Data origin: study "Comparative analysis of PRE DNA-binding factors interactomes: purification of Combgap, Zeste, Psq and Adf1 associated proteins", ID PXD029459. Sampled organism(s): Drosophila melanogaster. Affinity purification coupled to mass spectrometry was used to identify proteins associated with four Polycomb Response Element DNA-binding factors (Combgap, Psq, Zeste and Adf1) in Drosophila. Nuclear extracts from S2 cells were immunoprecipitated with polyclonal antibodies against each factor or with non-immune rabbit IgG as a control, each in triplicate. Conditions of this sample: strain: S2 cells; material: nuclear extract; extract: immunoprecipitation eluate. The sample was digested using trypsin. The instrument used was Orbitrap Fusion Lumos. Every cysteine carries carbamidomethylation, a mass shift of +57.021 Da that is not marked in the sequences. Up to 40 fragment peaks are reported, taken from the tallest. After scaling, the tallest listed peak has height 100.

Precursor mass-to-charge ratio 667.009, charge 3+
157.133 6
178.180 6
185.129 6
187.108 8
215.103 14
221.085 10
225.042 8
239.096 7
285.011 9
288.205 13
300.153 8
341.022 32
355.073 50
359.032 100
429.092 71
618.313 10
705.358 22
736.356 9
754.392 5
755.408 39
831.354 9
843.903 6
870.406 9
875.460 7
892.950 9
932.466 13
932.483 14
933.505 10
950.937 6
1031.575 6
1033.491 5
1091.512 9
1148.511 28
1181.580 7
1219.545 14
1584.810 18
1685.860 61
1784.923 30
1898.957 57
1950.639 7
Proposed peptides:
* VDVTLSTHDVGGLSSQDIR: secure, 99%
Mods: none
Protein: Pterin-4-alpha-carbinolamine dehydratase (Pcd, O76454)
Residues: 161-179
Interpreted peaks: [(288.205, "y2"), (618.313, "y5"), (705.358, "y6"), (875.460, "y8"), (932.483, "y9"), (736.356, "y14²⁺"), (1584.810, "y15"), (1685.860, "y16"), (1784.923, "y17"), (892.950, "y17²⁺"), (215.103, "b2"), (1181.580, "b12"), (187.108, "a2")]